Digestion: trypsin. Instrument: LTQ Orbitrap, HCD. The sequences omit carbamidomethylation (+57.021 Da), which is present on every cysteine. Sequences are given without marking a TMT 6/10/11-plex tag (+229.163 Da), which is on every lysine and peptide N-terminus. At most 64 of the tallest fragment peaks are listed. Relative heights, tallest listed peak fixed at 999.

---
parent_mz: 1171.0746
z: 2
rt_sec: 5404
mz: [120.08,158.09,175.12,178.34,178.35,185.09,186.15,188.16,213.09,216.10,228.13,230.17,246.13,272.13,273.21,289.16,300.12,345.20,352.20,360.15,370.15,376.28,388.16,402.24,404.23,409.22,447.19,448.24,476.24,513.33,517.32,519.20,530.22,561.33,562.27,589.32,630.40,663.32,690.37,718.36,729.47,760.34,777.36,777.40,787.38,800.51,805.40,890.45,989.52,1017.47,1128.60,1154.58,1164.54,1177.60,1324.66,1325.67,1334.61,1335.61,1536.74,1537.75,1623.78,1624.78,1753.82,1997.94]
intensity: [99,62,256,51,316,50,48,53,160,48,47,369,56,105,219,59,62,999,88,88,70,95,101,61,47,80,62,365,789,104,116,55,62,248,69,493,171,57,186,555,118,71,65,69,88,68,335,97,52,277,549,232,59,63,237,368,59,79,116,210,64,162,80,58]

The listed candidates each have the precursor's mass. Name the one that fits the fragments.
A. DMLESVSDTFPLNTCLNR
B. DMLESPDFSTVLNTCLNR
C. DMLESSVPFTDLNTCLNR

Option: B; peptide: DMLESPDFSTVLNTCLNR. b and y ions with a match: 14 for A, 19 for B and 14 for C.

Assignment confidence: very high
Explained peaks: 120.08 = immonium F, 158.09 = y1-NH3, 175.12 = y1, 185.09 = SP internal, 213.09 = PD internal, 216.10 = NT internal, 228.13 = LN internal, 230.17 = whole tag, 272.13 = y2-NH3, 289.16 = y2, 300.12 = SPD internal, 345.20 = b1, 360.15 = PDF internal, 388.16 = CLN internal, 402.24 = y3, 447.19 = SPDF internal, 448.24 = a2, 476.24 = b2, 561.33 = a3, 562.27 = y4, 589.32 = b3, 663.32 = y5, 690.37 = a4, 718.36 = b4, 760.34 = y6-NH3, 777.36 = y6, 777.40 = a5, 787.38 = b5-H2O, 805.40 = b5, 890.45 = y7, 989.52 = y8, 1017.47 = b7, 1164.54 = b8, 1177.60 = y10, 1324.66 = y11, 1325.67 = y11 13C, 1334.61 = b10-H2O, 1335.61 = b10-H2O 13C, 1536.74 = y13, 1537.75 = y13 13C, 1623.78 = y14